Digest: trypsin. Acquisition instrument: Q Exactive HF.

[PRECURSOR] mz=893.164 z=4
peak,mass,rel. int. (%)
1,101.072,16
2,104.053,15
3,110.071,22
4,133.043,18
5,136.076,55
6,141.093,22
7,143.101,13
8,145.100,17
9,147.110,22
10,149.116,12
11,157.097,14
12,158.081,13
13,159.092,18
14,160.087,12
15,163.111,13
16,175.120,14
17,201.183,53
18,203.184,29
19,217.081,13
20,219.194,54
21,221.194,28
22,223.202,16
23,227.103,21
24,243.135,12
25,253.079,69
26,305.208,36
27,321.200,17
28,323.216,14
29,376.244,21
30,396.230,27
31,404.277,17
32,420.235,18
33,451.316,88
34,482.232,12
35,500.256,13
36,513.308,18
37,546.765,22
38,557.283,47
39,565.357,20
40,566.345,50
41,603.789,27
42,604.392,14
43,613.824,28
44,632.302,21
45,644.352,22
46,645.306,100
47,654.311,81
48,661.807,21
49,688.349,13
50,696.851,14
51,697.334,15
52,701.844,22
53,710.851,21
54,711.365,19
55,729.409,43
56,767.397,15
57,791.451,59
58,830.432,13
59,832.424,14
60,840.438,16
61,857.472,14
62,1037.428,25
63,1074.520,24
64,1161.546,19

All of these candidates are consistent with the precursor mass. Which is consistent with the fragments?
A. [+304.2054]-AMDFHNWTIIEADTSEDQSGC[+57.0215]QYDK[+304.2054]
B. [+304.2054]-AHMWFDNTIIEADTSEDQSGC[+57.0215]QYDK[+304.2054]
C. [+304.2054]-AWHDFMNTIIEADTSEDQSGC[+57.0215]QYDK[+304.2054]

[+304.2054]-AHMWFDNTIIEADTSEDQSGC[+57.0215]QYDK[+304.2054], option B. Counting the matched b and y ions gives 12 for A, 16 for B and 13 for C.

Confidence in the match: firm, 99%
Fragment annotation: 451.316 y1; 566.345 y2; 729.409 y3; 857.472 y4; 1074.520 y6; 1161.546 y7; 645.306 y8++; 376.244 b1; 513.308 b2; 644.352 b3; 830.432 b4; 546.765 b6++; 603.789 b7++; 654.311 b8++; 710.851 b9++; 767.397 b10++; 840.438 y4-NH3; 420.235 y4-H2O++; 500.256 y5-H2O++; 701.844 b9-H2O++; 217.081 internal-DT; 243.135 internal-IE; 101.072 immonium Q; 104.053 immonium M; 110.071 immonium H; 133.043 immonium C(cam); 136.076 immonium Y; 159.092 immonium W